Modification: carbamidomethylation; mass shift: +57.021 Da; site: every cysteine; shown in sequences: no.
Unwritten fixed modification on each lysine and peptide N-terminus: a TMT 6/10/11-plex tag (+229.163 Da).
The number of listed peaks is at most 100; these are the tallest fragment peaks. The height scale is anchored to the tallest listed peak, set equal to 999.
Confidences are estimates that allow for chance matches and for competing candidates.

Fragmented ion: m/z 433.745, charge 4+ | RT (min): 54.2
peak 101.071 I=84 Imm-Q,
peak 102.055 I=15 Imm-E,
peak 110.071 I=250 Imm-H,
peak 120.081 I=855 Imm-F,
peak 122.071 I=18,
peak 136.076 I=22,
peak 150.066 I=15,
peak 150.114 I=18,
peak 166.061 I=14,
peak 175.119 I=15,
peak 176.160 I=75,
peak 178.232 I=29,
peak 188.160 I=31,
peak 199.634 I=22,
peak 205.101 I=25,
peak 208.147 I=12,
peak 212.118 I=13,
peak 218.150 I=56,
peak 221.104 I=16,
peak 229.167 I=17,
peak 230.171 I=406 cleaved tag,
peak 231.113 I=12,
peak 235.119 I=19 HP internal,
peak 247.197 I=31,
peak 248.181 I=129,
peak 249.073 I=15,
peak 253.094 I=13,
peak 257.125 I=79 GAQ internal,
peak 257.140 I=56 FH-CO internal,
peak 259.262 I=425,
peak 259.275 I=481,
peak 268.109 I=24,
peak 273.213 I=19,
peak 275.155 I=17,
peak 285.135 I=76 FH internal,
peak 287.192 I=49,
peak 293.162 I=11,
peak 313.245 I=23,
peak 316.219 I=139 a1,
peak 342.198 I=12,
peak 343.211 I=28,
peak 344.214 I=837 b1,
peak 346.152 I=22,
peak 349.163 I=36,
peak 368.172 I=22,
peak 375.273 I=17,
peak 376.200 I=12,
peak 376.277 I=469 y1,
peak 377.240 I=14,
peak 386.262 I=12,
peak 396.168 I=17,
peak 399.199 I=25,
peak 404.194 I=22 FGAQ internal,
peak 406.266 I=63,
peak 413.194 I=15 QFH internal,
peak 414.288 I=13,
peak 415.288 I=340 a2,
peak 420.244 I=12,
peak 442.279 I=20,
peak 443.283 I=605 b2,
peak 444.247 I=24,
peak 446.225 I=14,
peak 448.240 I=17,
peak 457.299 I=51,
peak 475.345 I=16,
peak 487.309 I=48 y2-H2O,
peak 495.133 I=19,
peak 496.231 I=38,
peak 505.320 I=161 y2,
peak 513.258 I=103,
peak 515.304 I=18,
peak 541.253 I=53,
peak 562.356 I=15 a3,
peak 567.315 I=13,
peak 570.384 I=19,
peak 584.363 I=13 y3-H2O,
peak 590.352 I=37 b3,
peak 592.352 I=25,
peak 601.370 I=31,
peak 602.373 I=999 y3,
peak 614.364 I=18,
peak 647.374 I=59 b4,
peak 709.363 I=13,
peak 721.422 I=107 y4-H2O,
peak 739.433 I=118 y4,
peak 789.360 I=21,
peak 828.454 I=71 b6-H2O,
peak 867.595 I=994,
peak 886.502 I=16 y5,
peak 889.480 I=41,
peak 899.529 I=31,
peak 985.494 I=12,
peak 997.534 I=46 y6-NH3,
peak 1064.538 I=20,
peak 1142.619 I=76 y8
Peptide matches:
1. NVFGAQFHPEK (near certain)
Mods: only the fixed ones; Theoretical neutral mass: 1730.9510 Da; Bonds covered: 9 of 10; Species: Bacillus subtilis; Stretches of unproven order: A5-Q6

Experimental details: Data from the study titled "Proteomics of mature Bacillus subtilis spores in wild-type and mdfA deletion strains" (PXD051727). The biological source of the sample is Bacillus subtilis PY79. Experimental condition: strain: PY79; material: mature spores; extract: high pH reversed-phase peptide fraction; fraction: 6. Cleaved with trypsin. Instrument for these spectra: Orbitrap Fusion.